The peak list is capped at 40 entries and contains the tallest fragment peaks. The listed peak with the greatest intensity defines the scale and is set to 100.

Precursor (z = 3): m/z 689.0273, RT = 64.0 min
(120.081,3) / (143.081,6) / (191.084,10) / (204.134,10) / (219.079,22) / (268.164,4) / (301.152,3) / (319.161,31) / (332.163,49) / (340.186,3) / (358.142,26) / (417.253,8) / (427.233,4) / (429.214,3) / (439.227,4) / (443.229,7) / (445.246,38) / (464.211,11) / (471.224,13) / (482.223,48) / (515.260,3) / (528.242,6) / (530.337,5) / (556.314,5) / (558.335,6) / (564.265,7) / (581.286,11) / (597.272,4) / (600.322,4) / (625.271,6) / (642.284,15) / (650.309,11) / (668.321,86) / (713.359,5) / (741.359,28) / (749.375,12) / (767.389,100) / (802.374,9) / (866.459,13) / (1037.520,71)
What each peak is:
| m/z | ion |
|---|---|
| 191.084 | a2 |
| 204.134 | y2 |
| 219.079 | b2 |
| 301.152 | y3-H2O |
| 319.161 | y3 |
| 332.163 | b3 |
| 340.186 | internal IPE |
| 358.142 | internal PEM |
| 417.253 | a4 |
| 427.233 | b4-H2O |
| 445.246 | b4 |
| 464.211 | y4-H2O |
| 471.224 | internal IPEM |
| 482.223 | y4 |
| 530.337 | a5 |
| 558.335 | b5 |
| 564.265 | y5-NH3 |
| 581.286 | y5 |
| 650.309 | y6-H2O |
| 668.321 | y6 |
| 749.375 | y7-H2O |
| 767.389 | y7 |
| 866.459 | y8 |
| 1037.520 | y10 |
Candidate: SMLIIPEMIGNVVSVYN[+0.9840]GK
Confidence: 0.99
Runners-up: n/a
Modified residues: deamidation on N17
Formula: C92H153N21O28S2
Calculated mass: 2064.0635 Da
Precursor mass error: -1.7 ppm
Matched intensity: 84%
Cleavages seen: 12 of 18
Source protein: 40S ribosomal protein S15 (PPAR00522_LOCUS2500, A0A7S0UPX5)
Order not fixed by the main ion series: S1-M2, P6-I9, G10-N11, G18-K19

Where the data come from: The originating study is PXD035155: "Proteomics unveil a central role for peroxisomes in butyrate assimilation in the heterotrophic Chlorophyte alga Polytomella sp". The sample was prepared from Polytomella sp. SAG 198.80. The sample: strain: SAG 198.80; material: cells; medium: HAP medium with acetate (1 gC/L); time: exponential growth phase. The proteins underwent trypsin digestion. The measurements were made on Q Exactive HF.